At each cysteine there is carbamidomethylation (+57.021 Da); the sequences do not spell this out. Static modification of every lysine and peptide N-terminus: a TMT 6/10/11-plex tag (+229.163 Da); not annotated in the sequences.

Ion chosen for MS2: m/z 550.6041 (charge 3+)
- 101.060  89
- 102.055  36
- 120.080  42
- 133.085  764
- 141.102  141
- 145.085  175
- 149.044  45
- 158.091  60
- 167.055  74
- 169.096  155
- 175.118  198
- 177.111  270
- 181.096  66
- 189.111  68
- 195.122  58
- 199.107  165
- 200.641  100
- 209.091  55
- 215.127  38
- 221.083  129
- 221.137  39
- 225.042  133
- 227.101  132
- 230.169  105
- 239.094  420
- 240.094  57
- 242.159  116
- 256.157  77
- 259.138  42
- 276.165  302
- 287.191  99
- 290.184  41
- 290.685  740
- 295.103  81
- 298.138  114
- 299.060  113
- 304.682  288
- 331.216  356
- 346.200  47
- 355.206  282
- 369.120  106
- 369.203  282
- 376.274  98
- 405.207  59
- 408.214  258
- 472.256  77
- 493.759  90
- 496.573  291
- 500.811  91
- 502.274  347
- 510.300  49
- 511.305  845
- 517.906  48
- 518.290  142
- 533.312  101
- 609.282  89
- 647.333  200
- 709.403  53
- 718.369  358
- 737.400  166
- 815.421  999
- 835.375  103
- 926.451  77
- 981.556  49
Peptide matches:
- TPT[Phospho]PEPAELETR	98%
Molecular formula: C65[13C]4H114N16[15N]O27P; Protein match: Nuclear receptor-binding protein (nrbp1, A4VCF2); Location: 434-445; Measured neutral mass: 1648.790 Da; Order taken from the database: P2-T3, P4-E5
Peak assignments: 102.055: immonium E, 158.091: y1-NH3, 175.118: y1, 230.169: cleaved tag, 259.138: y2-NH3, 276.165: y2, 298.138: internal-EPA, 331.216: b1, 405.207: y3, 408.214: y7++, 511.305: b3-H3PO4, 518.290: y4, 609.282: b3, 647.333: y5, 718.369: y6, 737.400: b5-H3PO4, 815.421: y7, 835.375: b5, 926.451: y8-H2O

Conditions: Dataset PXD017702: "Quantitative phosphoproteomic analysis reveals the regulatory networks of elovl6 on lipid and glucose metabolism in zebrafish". The sample was sourced from Danio rerio. Peptides were generated by digestion with trypsin. MS/MS on Q Exactive Plus, fragmentation by HCD.